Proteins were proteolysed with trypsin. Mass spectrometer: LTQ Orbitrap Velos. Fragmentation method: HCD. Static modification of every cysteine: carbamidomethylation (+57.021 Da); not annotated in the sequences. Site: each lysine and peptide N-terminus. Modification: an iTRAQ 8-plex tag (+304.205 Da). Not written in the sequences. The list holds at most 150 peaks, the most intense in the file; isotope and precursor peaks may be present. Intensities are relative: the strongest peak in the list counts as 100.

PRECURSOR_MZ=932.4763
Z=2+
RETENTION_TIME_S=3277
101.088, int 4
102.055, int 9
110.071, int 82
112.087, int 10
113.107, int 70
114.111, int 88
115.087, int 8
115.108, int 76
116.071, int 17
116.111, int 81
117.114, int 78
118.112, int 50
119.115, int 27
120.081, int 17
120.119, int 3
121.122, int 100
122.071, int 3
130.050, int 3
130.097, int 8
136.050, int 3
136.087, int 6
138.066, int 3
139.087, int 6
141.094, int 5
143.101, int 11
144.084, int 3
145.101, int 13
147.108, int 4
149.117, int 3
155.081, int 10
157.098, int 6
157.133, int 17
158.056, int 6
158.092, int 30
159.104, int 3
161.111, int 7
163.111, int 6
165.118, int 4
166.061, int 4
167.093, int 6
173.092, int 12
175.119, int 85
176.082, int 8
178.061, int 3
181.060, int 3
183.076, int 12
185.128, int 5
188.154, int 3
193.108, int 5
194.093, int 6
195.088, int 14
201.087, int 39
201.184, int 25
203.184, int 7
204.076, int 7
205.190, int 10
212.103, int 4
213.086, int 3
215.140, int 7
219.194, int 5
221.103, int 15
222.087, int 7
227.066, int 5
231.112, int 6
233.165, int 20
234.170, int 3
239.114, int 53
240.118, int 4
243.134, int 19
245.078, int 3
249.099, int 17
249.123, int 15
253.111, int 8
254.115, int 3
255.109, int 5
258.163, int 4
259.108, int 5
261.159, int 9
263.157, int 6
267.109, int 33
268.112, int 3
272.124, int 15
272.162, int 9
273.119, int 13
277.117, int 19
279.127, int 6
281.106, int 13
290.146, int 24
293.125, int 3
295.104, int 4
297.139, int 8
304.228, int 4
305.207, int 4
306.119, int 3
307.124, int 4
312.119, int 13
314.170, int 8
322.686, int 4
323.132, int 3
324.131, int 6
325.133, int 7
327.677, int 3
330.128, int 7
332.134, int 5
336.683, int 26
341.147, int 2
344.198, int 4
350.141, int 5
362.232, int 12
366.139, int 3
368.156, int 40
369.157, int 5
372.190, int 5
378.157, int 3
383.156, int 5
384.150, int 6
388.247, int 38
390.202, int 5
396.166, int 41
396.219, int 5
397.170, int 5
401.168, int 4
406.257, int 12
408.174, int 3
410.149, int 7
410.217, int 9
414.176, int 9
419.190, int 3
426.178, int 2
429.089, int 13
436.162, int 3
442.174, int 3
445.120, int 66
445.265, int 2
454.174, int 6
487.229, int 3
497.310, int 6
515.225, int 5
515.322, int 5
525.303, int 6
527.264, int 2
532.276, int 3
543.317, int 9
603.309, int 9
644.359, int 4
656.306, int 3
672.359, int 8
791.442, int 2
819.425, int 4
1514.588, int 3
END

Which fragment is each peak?
imm E 102.055
imm H 110.071
imm R-NH3 112.087
tag reporter 113.107
tag reporter 114.111
tag reporter 115.108
tag reporter 116.111
tag reporter 117.114
tag reporter 118.112
tag reporter 119.115
tag reporter 120.119
tag reporter 121.122
y1-NH3 158.092
y1 175.119
internal-AEA-H2O 254.115
internal-AEA 272.124
y2-NH3 273.119
y2 290.146
cleaved tag 305.207
internal-EAE-H2O 312.119
internal-IEA 314.170
internal-EAE 330.128
internal-EFI-H2O 372.190
internal-EFI 390.202
internal-HEF-H2O 396.166
internal-HEF-H2O isotope 397.170
internal-EAEA 401.168
b1 406.257
internal-HEF 414.176
y3 419.190
a2 515.322
b2-H2O 525.303
internal-HEFI 527.264
y4 532.276
b2 543.317
y5 603.309
a3 644.359
b3 672.359
a4 791.442
b4 819.425

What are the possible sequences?
#1 THEFIEAEAIEDR, 90%